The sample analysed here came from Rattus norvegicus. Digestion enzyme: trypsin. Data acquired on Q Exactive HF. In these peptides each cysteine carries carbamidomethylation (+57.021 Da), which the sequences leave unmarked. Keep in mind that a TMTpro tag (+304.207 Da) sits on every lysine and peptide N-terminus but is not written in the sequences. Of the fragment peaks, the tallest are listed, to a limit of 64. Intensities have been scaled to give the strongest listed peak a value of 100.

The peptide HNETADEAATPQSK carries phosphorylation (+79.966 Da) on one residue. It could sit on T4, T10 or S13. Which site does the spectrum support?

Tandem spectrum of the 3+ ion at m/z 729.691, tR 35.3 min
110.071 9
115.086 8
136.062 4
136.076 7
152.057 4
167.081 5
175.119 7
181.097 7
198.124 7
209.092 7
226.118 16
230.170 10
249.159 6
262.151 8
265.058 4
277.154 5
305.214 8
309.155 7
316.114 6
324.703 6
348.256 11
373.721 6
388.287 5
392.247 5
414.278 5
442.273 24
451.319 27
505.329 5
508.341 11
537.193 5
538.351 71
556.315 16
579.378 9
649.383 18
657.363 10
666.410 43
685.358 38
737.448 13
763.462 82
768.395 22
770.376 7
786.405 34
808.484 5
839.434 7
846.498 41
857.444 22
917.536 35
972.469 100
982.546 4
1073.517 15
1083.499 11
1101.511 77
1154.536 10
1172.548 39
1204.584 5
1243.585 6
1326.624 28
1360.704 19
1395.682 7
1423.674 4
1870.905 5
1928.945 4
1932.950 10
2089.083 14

T10 carries the modification: HNETADEAAT(ph)PQSK. Ion evidence (y2 at 538.351, y3 at 666.410 and y4 at 763.462) fits T10, not S13. Ion(s) b6 at 972.469, b7 at 1101.511 and b8 at 1172.548: match for T10, no match for T4.

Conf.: 99%
Assigned peaks:
451.319,y1 +K
538.351,y2 +S
666.410,y3 +Q
763.462,y4 +P
442.273,b1 +H
556.315,b2 +N
685.358,b3 +E
786.405,b4 +T
857.444,b5 +A
972.469,b6 +D
1101.511,b7 +E
1172.548,b8 +A
1243.585,b9 +A
649.383,y3-NH3
324.703,y3-H2O 2+
373.721,y4-NH3 2+
846.498,y5-H3PO4
917.536,y6-H3PO4
768.395,b4-H2O
839.434,b5-H2O
1083.499,b7-H2O
1154.536,b8-H2O
1326.624,b10-H3PO4
1423.674,b11-H3PO4
414.278,a1
657.363,a3
1073.517,a7
198.124,internal-PQ-CO
226.118,internal-PQ
316.114,internal-ADE
110.071,imm. H
305.214,cleaved tag